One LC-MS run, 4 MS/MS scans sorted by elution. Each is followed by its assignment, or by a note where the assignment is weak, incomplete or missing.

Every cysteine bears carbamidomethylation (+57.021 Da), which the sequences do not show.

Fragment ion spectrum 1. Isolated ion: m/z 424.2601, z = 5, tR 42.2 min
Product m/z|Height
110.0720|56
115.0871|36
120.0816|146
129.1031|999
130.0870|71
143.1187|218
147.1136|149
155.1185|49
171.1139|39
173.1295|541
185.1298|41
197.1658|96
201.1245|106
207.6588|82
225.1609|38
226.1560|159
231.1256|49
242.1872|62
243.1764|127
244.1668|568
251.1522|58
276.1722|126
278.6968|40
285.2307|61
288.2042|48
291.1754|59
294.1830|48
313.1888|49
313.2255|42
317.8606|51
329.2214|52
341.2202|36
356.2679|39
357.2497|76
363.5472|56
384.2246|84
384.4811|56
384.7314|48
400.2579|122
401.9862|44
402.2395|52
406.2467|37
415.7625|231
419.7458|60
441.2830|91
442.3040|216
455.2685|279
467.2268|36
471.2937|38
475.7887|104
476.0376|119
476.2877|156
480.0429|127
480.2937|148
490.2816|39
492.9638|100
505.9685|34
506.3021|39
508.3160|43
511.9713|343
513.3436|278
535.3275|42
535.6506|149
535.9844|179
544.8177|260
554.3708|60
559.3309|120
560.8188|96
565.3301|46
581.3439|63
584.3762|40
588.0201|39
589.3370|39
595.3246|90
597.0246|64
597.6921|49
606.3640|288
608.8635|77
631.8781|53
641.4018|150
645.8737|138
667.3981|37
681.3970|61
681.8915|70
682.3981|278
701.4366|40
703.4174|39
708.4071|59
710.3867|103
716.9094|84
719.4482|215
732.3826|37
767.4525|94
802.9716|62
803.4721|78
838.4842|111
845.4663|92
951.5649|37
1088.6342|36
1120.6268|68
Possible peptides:
#1 SLKIAAGIFKHLKESHLPK, 0.99
Formula: C99H165N27O24
Protein's organism: Homo sapiens
Ions assigned: 147.11: y_1, 244.17: y_2, 357.25: y_3, 581.34: y_5, 291.18: y_5++, 710.39: y_6, 838.48: y_7, 419.75: y_7++, 951.56: y_8, 476.29: y_8++, 317.86: y_8+++, 1088.63: y_9, 544.82: y_9++, 363.55: y_9+++, 608.86: y_10++, 406.25: y_10+++, 682.40: y_11++, 455.27: y_11+++, 492.96: y_12+++, 767.45: y_13++, 511.97: y_13+++, 802.97: y_14++, 535.65: y_14+++, 559.33: y_15+++, 597.02: y_16+++, 201.12: b_2, 329.22: b_3, 442.30: b_4, 513.34: b_5, 584.38: b_6, 641.40: b_7, 129.10: y_1-H2O, 130.09: y_1-NH3, 226.16: y_2-H2O, 173.13: a_2, 143.12: internal GI-CO, 171.11: internal GI, 185.13: internal IA, 242.19: internal LK, 251.15: internal HL, 276.17: internal FK, 313.19: internal IAAG, 313.23: internal KIA, 467.23: internal ESHL, 110.07: immonium H, 120.08: immonium F, 535.98: y_14+++ isotope, 803.47: y_14++ isotope

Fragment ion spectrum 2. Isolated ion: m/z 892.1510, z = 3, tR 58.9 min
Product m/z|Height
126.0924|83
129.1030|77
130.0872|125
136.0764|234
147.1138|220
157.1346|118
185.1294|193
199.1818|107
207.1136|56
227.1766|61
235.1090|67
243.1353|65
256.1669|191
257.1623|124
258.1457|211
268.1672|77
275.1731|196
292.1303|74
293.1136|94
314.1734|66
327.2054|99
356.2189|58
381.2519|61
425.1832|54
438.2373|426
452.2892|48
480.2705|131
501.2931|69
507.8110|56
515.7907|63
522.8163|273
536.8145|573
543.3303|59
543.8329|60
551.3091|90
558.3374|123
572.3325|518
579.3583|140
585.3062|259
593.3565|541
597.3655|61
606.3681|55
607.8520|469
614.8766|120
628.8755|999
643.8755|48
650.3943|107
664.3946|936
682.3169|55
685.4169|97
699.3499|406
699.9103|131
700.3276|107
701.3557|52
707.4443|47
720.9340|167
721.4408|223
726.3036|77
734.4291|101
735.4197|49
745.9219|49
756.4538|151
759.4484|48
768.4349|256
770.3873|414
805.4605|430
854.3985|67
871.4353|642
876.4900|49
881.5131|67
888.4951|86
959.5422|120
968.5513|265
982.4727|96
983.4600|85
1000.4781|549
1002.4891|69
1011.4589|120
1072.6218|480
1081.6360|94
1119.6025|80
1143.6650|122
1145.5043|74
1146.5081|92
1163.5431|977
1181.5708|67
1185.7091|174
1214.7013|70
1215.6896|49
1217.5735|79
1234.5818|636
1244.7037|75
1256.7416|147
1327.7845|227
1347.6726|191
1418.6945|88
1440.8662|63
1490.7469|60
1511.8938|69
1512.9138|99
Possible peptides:
#1 (+42.01)-AIELKHAPGLIAALAYETANFYQK, 0.85
#2 AIELK(+42.01)HAPGLIAALAYETANFYQK, 0.10
Formula: C125H192N30O35
Protein's organism: Homo sapiens
Ions assigned (first sequence): 147.11: y_1, 275.17: y_2, 438.24: y_3, 585.31: y_4, 699.35: y_5, 770.39: y_6, 871.44: y_7, 1000.48: y_8, 1163.54: y_9, 1234.58: y_10, 1347.67: y_11, 1418.69: y_12, 597.37: b_5, 734.43: b_6, 805.46: b_7, 959.54: b_9, 480.27: b_9++, 1072.62: b_10, 536.81: b_10++, 1185.71: b_11, 593.36: b_11++, 1256.74: b_12, 628.88: b_12++, 1327.78: b_13, 664.39: b_13++, 1440.87: b_14, 720.93: b_14++, 1511.89: b_15, 756.45: b_15++, 129.10: y_1-H2O, 130.09: y_1-NH3, 257.16: y_2-H2O, 258.15: y_2-NH3, 682.32: y_5-NH3, 982.47: y_8-H2O, 983.46: y_8-NH3, 1146.51: y_9-NH3, 579.36: b_5-H2O, 157.13: internal IA-CO, 185.13: internal IA, 199.18: internal LI-CO, 207.11: internal AY-CO, 227.18: internal LI, 235.11: internal AY, 243.14: internal IE, 256.17: internal IAA, 268.17: internal PGL, 292.13: internal YQ, 293.11: internal YE, 327.21: internal AALA, 356.22: internal IEL, 381.25: internal PGLI, 425.18: internal NFY, 452.29: internal PGLIA, 136.08: immonium Y, 721.44: b_14++ isotope

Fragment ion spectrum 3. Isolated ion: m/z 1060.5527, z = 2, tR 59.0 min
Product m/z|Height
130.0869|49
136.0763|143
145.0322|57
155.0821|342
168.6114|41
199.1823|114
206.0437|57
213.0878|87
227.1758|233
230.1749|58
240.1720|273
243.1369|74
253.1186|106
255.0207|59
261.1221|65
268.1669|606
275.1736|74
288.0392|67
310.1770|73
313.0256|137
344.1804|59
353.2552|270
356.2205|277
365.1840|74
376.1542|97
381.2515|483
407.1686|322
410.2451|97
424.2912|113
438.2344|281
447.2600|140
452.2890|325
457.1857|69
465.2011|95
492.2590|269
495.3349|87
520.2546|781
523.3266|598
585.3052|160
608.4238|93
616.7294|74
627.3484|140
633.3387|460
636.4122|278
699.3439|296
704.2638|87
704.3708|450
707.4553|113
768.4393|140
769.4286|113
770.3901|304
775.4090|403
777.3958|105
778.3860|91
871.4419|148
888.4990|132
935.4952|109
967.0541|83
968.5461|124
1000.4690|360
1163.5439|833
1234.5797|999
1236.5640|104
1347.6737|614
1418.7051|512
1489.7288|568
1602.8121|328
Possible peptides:
#1 (+42.01)-HAPGLIAALAYETANFYQK, 0.99
Formula: C99H146N24O28
Protein's organism: Homo sapiens
Ions assigned: 275.17: y_2, 438.23: y_3, 585.31: y_4, 699.34: y_5, 770.39: y_6, 871.44: y_7, 1000.47: y_8, 1163.54: y_9, 1234.58: y_10, 1347.67: y_11, 1418.71: y_12, 1489.73: y_13, 1602.81: y_14, 935.50: y_17++, 130.09: y_1-NH3, 268.17: internal PGL, 381.25: internal PGLI, 452.29: internal PGLIA, 465.20: internal AYET, 523.33: internal PGLIAA, 136.08: immonium Y

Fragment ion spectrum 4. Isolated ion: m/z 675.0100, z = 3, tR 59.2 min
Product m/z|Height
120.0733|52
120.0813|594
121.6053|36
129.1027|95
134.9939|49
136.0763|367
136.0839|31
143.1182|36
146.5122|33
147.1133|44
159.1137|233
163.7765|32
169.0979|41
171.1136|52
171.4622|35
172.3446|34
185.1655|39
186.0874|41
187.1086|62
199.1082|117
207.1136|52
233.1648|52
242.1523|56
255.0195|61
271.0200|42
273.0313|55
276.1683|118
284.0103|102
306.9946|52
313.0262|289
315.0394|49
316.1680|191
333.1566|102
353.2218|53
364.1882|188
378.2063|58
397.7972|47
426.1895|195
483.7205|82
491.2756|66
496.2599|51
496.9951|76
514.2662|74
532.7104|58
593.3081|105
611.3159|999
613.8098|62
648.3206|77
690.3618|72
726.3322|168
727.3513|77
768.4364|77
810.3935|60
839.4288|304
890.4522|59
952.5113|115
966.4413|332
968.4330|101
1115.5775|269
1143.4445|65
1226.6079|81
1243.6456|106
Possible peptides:
#1 VSFAN(+0.98)FIQYLLDPHTEK, 0.70
#2 VSFANFIQYLLDPHTEK picked at isotope +1, 0.20
#3 VSFANFIQ(+0.98)YLLDPHTEK, 0.05
Protein's organism: Homo sapiens
Ions assigned (first sequence): 147.11: y_1, 514.27: y_4, 611.32: y_5, 839.43: y_7, 952.51: y_8, 1115.58: y_9, 1243.65: y_10, 187.11: b_2, 129.10: y_1-H2O, 496.26: y_4-H2O, 593.31: y_5-H2O, 1226.61: y_10-NH3, 613.81: y_10-NH3++, 169.10: b_2-H2O, 316.17: b_3-H2O, 890.45: b_8-H2O, 159.11: a_2, 242.15: internal IQ, 120.08: immonium F, 136.08: immonium Y

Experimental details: Taxonomy: Homo sapiens. Cleavage enzyme: trypsin. The data were collected using HCD fragmentation.